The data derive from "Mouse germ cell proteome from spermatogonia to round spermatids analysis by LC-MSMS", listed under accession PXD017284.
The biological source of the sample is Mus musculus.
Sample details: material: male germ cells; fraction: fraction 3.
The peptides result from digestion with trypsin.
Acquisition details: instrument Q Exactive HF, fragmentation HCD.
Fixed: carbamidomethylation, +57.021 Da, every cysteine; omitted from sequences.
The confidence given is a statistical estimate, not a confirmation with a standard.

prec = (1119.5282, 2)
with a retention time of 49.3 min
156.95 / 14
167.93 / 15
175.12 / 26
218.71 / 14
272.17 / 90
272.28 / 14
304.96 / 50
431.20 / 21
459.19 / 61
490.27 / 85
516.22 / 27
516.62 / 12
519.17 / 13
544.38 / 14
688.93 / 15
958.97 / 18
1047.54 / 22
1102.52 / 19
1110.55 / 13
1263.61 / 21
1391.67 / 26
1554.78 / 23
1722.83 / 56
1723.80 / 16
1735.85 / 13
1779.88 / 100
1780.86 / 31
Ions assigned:
m/z 175.12: y1
m/z 431.20: a4
m/z 459.19: b4
m/z 490.27: y4
m/z 516.22: b5
m/z 958.97: y18++
m/z 1047.54: y10
m/z 1110.55: precursor-H2O++
m/z 1263.61: y12
m/z 1391.67: y13
m/z 1554.78: y14
m/z 1722.83: y16
m/z 1779.88: y17
Leading candidate: TGYHGPAYQTDTSAAQVPFAR
P(correct): 90%
PTMs: none; Precursor error: -3.7 ppm; Explained intensity: 60%; Backbone bonds with an ion: 9 of 20; Protein match: Scm-like with four MBT domains protein 2 (Sfmbt2, Q5DTW2); Measured neutral mass: 2237.042 Da; Order not fixed by the main ion series: T1-Y3, P6-A7, T10-D11, T12-V17, P18-A20